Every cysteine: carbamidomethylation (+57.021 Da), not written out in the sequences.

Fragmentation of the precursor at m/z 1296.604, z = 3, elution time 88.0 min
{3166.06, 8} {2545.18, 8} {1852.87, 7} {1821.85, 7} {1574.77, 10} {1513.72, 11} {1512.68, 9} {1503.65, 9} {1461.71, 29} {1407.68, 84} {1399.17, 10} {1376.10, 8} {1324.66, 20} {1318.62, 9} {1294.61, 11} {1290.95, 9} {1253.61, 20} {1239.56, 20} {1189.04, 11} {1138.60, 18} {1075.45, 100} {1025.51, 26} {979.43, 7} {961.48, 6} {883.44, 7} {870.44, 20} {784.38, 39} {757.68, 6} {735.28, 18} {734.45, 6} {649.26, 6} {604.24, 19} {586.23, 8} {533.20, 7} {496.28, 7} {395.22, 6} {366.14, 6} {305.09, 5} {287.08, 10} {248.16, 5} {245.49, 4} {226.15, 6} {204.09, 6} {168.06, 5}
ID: GSCVEAMKPDPKPDGLSEHYDIHADIAAVCQTFTK
Confidence: 0.99
Lower-ranked matches: none found
Mods: only the fixed ones
Formula: C167H259N45O56S3
Share of listed intensity explained: 59%
Peak identities: y2 (248.16) | y3 (395.22) | y4 (496.28) | y6 (784.38) | y7 (883.44) | y9 (1025.51) | y10 (1138.60) | y11 (1253.61) | y12 (1324.66) | y13 (1461.71) | y16 (1852.87) | y23 2+ (1294.61) | b3 (305.09) | b5 (533.20) | b6 (604.24) | b7 (735.28) | b10 (1075.45) | b14 (1512.68) | b3-H2O (287.08) | b6-H2O (586.23) | parent-NH3 3+ (1290.95) | KP internal (226.15)

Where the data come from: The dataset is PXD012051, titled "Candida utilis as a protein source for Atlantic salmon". Organism of origin: Salmo salar. Sample conditions: material: blood plasma. The protease here was trypsin. Mass spectrometer used: Q Exactive.